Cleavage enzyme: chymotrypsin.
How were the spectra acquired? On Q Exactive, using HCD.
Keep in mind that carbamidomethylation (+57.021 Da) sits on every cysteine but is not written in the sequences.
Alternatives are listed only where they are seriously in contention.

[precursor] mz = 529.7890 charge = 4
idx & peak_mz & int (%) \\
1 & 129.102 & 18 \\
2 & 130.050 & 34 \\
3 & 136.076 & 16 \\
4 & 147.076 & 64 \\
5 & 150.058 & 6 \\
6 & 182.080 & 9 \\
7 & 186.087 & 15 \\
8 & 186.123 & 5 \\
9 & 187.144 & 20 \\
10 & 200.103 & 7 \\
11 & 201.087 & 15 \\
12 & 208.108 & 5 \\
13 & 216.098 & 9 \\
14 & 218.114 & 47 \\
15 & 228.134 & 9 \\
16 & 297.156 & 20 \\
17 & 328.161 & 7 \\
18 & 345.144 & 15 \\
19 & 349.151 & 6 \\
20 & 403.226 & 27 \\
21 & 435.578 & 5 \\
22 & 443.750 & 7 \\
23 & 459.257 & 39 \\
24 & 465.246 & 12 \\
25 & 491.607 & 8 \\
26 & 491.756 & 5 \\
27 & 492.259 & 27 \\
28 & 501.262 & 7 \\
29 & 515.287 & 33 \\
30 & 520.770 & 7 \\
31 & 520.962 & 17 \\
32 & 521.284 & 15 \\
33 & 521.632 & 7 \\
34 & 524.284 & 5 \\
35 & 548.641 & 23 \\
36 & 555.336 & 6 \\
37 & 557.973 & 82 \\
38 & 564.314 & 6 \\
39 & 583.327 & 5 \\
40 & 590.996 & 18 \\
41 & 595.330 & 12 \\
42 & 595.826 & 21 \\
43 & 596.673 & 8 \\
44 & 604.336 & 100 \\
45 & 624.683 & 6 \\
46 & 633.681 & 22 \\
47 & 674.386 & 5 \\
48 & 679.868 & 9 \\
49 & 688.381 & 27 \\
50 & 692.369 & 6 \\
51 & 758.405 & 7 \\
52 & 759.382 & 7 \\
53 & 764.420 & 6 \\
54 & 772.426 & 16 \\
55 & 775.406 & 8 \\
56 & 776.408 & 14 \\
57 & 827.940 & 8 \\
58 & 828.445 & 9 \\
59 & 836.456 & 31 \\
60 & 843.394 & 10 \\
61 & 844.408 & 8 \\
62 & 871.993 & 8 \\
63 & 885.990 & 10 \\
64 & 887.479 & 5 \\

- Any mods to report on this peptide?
  No, there is none to report.

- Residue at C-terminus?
  It is glutamine (Q).

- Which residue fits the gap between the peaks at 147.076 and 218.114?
  Spacing 71.038 -> alanine (A), residue mass 71.037.

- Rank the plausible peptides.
  RGLRPREVQDPAPAQVQAQ (99%)

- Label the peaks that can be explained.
  130.050 (y1-NH3), 147.076 (y1), 200.103 (y2-H2O), 201.087 (y2-NH3), 218.114 (y2), 228.134 (internal VQ), 297.156 (internal PAQ), 328.161 (y3-H2O), 403.226 (b10 3+), 435.578 (b11 3+), 459.257 (b12 3+), 465.246 (internal PAPAQ), 491.607 (b13 3+), 515.287 (b14 3+), 524.284 (internal PAQVQ), 557.973 (b15 3+), 564.314 (internal PAPAQV), 590.996 (b16 3+), 595.330 (b10-H2O 2+), 595.826 (b10-NH3 2+), 604.336 (b10 2+), 633.681 (b17 3+), 679.868 (b12-NH3 2+), 688.381 (b12 2+), 772.426 (b14 2+), 827.940 (b15-NH3 2+), 828.445 (b15-NH3 2+ M+1), 836.456 (b15 2+), 885.990 (b16 2+)

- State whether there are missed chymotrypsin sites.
  The enzyme failed to cut after L3, giving a count of 1.